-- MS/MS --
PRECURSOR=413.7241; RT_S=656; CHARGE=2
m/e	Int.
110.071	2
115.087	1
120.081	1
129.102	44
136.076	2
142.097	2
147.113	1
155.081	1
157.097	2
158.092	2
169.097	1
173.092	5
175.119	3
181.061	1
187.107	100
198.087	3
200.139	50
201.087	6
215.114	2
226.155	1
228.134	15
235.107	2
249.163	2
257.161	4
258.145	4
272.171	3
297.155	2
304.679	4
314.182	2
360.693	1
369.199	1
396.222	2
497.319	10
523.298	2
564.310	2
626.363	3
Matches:
* AEEPKPR | 50%
Precursor neutral mass: 825.434 Da
Peak assignments: 158.092 = y1-NH3+; 173.092 = a2+; 175.119 = y1+; 201.087 = b2+; 249.163 = y4++; 272.171 = y2+; 304.679 = y5-H2O++; 369.199 = y6-H2O++; 497.319 = y4+; 626.363 = y5+

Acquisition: Sampled organism(s): Bos taurus. Conditions of this sample: material: rod outer segment membranes. The sample was digested using trypsin. Recorded with HCD fragmentation (instrument: Orbitrap Exploris 480).